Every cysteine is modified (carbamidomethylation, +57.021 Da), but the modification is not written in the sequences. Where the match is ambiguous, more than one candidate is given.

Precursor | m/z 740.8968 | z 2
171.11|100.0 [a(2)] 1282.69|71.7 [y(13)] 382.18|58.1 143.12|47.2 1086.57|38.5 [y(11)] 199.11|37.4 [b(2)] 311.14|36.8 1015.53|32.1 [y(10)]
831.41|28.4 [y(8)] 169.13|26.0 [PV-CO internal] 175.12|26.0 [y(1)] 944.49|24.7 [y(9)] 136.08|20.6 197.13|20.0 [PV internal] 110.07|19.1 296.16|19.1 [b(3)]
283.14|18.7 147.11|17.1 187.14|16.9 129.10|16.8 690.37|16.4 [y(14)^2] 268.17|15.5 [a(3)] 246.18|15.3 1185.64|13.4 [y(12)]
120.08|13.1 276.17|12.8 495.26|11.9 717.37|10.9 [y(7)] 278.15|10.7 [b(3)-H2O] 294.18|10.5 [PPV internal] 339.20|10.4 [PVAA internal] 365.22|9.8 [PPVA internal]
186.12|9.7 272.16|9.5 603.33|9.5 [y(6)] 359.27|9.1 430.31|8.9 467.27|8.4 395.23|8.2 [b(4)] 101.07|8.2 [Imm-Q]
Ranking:
- TPPVAALNNAASQAR [0.99]
Theoretical neutral mass: 1479.7794 Da
Protein match: sn-glycerol-3-phosphate-binding periplasmic protein UgpB (L490_3039, A0ABR4REG5)
Organism: Bordetella bronchiseptica
Neutral mass: 1479.779 Da

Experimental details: The sample derives from Bordetella bronchiseptica. Protein digestion was performed with trypsin. Mass spectrometer: Q Exactive.